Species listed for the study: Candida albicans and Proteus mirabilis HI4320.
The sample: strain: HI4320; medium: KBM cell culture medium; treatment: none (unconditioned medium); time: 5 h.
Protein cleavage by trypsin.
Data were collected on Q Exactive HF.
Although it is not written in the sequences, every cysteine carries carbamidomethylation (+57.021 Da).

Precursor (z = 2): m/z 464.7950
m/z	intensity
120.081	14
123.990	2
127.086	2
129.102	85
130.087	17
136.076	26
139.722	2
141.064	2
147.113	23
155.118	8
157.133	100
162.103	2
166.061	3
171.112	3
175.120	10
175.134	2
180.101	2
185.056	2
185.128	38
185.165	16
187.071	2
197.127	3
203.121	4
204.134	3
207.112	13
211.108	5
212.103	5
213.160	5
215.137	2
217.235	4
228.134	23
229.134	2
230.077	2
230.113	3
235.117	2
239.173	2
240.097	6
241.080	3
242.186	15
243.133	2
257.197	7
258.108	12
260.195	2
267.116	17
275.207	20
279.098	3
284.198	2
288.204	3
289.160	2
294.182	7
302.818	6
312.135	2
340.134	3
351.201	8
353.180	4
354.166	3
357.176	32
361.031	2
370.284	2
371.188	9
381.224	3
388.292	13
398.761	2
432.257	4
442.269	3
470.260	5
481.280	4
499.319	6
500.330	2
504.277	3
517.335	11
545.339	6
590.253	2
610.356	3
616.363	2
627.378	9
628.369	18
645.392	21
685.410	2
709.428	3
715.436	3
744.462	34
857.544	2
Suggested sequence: ALVQELKK (99%)
Molecular formula: C42H77N11O12; Precursor error: +0.1 ppm; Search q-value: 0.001; Taxon: Proteus mirabilis; Order not fixed by the main ion series: none
Matched peaks:
- y(1)-H2O, 129.102
- y(1)-NH3, 130.087
- y(1), 147.113
- a(2), 157.133
- b(2), 185.128
- int. LV-CO, 185.165
- int. LV, 213.160
- int. EL-CO, 215.137
- int. VQ, 228.134
- int. QE-CO, 230.113
- int. QE-H2O, 240.097
- int. LK, 242.186
- int. EL, 243.133
- y(2)-H2O, 257.197
- int. QE, 258.108
- y(2), 275.207
- b(3), 284.198
- int. VQE, 357.176
- y(3)-H2O, 370.284
- y(3), 388.292
- int. LVQE, 470.260
- y(4)-H2O, 499.319
- y(4), 517.335
- y(5)-H2O, 627.378
- y(5)-NH3, 628.369
- y(5), 645.392
- y(6), 744.462
- y(7), 857.544